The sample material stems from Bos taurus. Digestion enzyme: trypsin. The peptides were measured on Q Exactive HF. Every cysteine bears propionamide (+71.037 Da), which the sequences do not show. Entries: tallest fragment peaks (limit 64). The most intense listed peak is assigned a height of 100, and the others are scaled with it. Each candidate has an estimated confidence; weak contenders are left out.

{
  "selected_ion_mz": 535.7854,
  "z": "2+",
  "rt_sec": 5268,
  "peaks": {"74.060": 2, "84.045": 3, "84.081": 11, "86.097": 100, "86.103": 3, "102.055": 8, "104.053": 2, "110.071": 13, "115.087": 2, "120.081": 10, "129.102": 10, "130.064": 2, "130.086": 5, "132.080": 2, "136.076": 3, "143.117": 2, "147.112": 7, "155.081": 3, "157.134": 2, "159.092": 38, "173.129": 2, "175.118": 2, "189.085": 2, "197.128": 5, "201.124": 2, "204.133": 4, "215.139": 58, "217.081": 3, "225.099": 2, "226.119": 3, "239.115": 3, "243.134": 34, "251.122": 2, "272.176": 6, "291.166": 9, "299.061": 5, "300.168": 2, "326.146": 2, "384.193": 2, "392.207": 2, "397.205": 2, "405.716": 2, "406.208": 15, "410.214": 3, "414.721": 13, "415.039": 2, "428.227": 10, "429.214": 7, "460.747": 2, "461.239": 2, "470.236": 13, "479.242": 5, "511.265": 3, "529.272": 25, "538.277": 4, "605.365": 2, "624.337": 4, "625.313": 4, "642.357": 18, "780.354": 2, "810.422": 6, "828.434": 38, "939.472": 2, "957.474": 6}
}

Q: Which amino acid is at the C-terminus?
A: K (lysine).

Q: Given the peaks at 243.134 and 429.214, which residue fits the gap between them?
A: Measured gap 186.080 versus residue mass 186.079: a match to tryptophan (W).

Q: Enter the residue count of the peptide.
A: It has 9 residues.

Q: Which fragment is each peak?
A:
mz,ion
147.112,y1
204.133,y2
291.166,y3
428.227,y4
529.272,y5
642.357,y6
828.434,y7
414.721,y7^2
957.474,y8
479.242,y8^2
243.134,b2
429.214,b3
129.102,y1-H2O
130.086,y1-NH3
410.214,y4-H2O
511.265,y5-H2O
810.422,y7-H2O
405.716,y7-H2O^2
406.208,y7-NH3^2
939.472,y8-H2O
470.236,y8-H2O^2
215.139,a2
225.099,int(HS)
239.115,int(TH)
272.176,int(WL-CO)
300.168,int(WL)
326.146,int(THS)
538.277,int(WLTH)
74.060,T immonium
84.045,E-H2O immonium
84.081,K-NH3 immonium
86.097,L/I immonium
102.055,E immonium
110.071,H immonium
159.092,W immonium

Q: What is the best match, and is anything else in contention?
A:
  LEWLTHSGK (almost certain, 99%)

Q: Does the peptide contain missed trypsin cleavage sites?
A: No.